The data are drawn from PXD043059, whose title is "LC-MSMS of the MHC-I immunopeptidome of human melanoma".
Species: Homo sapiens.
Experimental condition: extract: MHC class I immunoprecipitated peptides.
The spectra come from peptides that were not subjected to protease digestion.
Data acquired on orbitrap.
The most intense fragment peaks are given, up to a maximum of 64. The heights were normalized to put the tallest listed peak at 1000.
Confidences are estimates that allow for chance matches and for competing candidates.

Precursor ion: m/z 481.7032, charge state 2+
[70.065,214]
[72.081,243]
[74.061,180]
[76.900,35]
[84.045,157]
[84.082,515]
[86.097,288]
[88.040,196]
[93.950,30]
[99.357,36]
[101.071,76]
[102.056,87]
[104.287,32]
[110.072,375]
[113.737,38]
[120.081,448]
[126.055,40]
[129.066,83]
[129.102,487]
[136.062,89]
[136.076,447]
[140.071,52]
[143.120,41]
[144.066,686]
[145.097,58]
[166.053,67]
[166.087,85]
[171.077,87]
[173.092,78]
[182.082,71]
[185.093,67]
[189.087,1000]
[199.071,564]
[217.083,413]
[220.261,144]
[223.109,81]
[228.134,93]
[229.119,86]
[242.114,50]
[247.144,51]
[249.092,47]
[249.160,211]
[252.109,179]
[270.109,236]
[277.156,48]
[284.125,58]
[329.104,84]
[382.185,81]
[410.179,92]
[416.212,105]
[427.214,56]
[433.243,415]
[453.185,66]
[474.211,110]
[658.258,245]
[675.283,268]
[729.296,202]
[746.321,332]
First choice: DTASNHNGF
Probability: 0.98
Formula: C39H55N13O16
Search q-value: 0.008
Matched peaks: 189.09 a2 | 199.07 b2-H2O | 120.08 imm F | 217.08 b2 | 110.07 imm H | 746.32 y7 | 675.28 y6 | 658.26 y6-NH3 | 270.11 b3-H2O | 729.30 y7-NH3 | 88.04 a1 | 74.06 imm T | 252.11 int(NH) | 474.21 y4 | 410.18 int(ASNH) | 166.09 y1 | 223.11 y2 | 173.09 int(TA) | 453.19 int(SNHN) | 145.10 int(TA-CO)